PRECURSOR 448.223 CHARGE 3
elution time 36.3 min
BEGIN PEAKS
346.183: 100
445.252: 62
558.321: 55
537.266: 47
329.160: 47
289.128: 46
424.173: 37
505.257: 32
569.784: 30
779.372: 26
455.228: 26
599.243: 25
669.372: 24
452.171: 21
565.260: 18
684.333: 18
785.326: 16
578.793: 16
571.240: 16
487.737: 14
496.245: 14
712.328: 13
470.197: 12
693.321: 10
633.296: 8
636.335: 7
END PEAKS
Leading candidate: WFVQAELVNGR + an aluminium ion in place of three protons (+23.958 Da) (site open)
Probability correct: 90%
Protein match: Chlorophyll a-b binding protein 4, chloroplastic (LHCA4, P27521); Location: 91-101; Neutral mass: 1341.647 Da
Annotated peaks: y3-NH3 at 329.16; y3 at 346.18; y4 at 445.25; int. VQAE(al) at 452.17; y9-H2O++ at 496.25; y9++ at 505.26; y10-H2O++ at 569.78; y10++ at 578.79; y6-H2O at 693.32; b6 at 785.33

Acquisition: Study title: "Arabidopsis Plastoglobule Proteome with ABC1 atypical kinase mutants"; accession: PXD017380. Species of origin: Arabidopsis thaliana. Sample conditions: strain: Col-0; time: 2.5 weeks growth; medium: soil, 16 hour photoperiod. Peptides were produced with trypsin as the protease. Analysis was carried out on Q Exactive.